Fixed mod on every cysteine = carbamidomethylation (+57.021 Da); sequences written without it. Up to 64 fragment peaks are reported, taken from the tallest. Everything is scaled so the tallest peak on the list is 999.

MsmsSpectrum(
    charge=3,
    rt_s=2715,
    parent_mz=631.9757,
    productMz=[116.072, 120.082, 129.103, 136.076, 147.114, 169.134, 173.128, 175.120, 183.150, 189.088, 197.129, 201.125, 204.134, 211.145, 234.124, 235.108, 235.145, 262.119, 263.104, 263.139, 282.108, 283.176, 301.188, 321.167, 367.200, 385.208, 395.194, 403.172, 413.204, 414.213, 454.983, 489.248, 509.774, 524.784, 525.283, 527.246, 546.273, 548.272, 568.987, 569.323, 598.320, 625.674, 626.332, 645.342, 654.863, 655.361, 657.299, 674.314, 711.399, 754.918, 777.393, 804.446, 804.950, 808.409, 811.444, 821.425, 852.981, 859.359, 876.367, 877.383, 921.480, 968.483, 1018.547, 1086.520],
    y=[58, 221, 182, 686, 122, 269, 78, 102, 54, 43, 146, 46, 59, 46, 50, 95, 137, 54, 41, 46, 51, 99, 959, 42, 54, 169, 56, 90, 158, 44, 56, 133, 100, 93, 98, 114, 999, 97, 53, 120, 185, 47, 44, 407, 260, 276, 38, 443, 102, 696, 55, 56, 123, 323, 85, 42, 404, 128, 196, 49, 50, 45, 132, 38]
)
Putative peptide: [Gln->pyro-Glu]-QSTLNFDSPLYVGGMPGK
Confidence: 99%
Modifications: cyclisation to pyroglutamate on the N-terminus
Formula: C85H128N20O27S
Theoretical neutral mass: 1892.8979 Da
Share of listed intensity explained: 62%
Backbone bonds with an ion: 12 of 17
Protein's organism: Homo sapiens
Measured neutral mass: 1892.905 Da
Marked peaks: 546.273 is y6, 301.188 is y3, 136.076 is imm Y, 674.314 is b6, 645.342 is y7, 808.409 is y8, 120.082 is imm F, 876.367 is b8, 129.103 is y1-H2O, 385.208 is a4, 413.204 is b4, 235.145 is internal-YV-CO, 489.248 is y5, 1018.547 is y10, 859.359 is b8-NH3, 147.114 is y1, 527.246 is b5, 509.774 is y10^2+, 283.176 is y3-H2O, 235.108 is internal-FD-CO, 204.134 is y2, 395.194 is b4-H2O, 262.119 is internal-NF, 183.150 is internal-PL-CO, 282.108 is b3-H2O, 921.480 is y9, 234.124 is internal-NF-CO, 263.139 is internal-YV, 211.145 is internal-PL, 189.088 is internal-ST, 263.104 is internal-FD, 1086.520 is b10, 657.299 is b6-NH3

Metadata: Organism: Homo sapiens. Proteins were cut into peptides with trypsin. The data were collected using HCD fragmentation.